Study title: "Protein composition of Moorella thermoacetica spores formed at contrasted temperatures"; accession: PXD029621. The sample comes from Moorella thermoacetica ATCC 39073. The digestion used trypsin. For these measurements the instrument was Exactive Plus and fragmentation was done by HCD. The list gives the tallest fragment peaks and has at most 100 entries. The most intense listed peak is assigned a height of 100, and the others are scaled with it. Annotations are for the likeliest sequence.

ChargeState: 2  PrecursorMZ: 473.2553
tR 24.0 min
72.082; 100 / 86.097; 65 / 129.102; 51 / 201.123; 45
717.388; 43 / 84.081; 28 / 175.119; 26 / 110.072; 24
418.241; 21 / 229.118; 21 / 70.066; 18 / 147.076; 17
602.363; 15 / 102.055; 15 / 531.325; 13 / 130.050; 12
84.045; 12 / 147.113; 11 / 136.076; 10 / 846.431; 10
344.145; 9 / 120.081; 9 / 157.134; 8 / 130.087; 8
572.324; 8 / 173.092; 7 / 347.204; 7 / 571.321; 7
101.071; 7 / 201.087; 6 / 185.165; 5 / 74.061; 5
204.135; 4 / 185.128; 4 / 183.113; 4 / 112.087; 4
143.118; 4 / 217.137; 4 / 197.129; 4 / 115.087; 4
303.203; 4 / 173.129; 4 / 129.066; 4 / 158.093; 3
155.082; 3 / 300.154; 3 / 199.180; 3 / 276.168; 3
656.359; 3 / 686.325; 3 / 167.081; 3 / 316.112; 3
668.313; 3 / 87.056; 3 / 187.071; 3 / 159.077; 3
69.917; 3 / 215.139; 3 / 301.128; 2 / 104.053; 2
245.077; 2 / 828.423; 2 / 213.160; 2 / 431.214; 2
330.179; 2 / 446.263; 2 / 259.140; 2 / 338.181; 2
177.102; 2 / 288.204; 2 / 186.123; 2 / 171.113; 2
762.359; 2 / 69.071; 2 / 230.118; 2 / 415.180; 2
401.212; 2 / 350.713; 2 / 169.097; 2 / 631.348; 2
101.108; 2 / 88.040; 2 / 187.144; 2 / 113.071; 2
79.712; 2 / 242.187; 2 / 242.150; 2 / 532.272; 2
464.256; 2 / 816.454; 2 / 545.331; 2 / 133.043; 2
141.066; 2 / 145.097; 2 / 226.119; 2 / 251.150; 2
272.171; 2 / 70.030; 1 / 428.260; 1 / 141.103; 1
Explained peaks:
y1	175.119
y2	276.168
y3	347.204
y4	418.241
y5	531.325
y6	602.363
y7	717.388
y8	846.431
b2	229.118
b3	344.145
b4	415.180
y1-NH3	158.093
y2-NH3	259.140
y3-NH3	330.179
y4-NH3	401.212
y8-H2O	828.423
a2	201.123
int AT-CO	145.097
int AT-H2O	155.082
int AL-CO	157.134
int DA-CO	159.077
int AT	173.092
int AL	185.128
int DA	187.071
int ED	245.077
int DAL	300.154
int EDA	316.112
imm. V	72.082
imm. T	74.061
imm. E-H2O	84.045
imm. L/I	86.097
imm. D	88.040
imm. E	102.055
imm. R-NH3	112.087
First choice: VEDALAATR
ID confidence: almost certain
Chemical formula: C39H68N12O15 | Calculated monoisotopic mass: 944.4927 Da | Error: +3.5 ppm | Matched intensity: 58% | Backbone bonds with an ion: 8 of 8 | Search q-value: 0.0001